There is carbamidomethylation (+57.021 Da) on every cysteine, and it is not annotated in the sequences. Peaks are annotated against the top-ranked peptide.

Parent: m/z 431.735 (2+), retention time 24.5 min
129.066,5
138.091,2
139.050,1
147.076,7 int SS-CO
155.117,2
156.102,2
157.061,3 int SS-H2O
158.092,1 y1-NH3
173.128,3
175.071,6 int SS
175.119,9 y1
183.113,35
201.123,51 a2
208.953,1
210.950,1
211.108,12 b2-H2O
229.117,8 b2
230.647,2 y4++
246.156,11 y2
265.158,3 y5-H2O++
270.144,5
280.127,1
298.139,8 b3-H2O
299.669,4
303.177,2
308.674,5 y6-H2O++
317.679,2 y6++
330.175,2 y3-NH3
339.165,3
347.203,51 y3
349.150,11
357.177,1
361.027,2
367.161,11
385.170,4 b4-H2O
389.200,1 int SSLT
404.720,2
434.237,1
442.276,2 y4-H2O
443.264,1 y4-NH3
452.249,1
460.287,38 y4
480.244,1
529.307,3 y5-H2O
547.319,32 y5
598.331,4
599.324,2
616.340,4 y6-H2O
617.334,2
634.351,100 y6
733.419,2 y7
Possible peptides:
1. EVSSLTAR - 99%
Formula: C35H63N11O14 | Theoretical neutral mass: 861.4556 Da | Bond coverage: 7 of 7 | Protein match: Testis-specific serine kinase substrate (TSKS, Q9UJT2) | Species: Homo sapiens | Order not fixed by the main ion series: none

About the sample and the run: Material from Homo sapiens was analysed. Proteins were digested with trypsin. The fragments were produced by HCD.